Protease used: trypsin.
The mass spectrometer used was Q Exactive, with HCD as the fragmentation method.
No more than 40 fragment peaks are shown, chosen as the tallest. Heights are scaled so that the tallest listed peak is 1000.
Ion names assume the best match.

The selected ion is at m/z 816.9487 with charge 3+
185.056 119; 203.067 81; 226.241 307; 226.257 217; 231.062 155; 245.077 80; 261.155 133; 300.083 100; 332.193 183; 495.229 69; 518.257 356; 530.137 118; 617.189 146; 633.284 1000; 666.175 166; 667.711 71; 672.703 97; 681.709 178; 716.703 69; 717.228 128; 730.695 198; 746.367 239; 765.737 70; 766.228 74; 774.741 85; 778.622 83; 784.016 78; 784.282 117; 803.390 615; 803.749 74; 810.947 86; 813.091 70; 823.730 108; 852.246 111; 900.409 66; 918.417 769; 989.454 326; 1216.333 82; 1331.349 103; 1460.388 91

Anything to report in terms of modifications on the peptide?
Yes, the peptide is modified: phosphorylation on S3.

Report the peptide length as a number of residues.
A total of 23 residues.

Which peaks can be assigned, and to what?
y3 +GGK: 261.155
y4 +A: 332.193
y6 +GE: 518.257
y7 +D: 633.284
y8 +L: 746.367
y9 +G: 803.390
y10 +D: 918.417
y11 +A: 989.454
y11^2: 495.229
b2 +DD: 231.062
b11: 1331.349
b11^2: 666.175
b12 +E: 1460.388
b12^2: 730.695
b14^2 +AD: 823.730
b15^2 +G: 852.246
y10-H2O: 900.409
b3-H3PO4: 300.083
b5-H3PO4: 530.137
b11-H3PO4^2: 617.189
b12-H3PO4^2: 681.709
b13-H3PO4^2: 717.228
b14-H3PO4^2: 774.741
a2: 203.067
p-H3PO4^3: 784.282
p-H2O^3: 810.947
int(DE): 245.077

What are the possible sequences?
DDS(+79.97)DDDDKDDDEADGLDGEAGGK (prob. 99%)

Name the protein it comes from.
Nascent polypeptide-associated complex subunit alpha-like protein 1 (At3g12390, Q9LHG9), residues 34 to 56.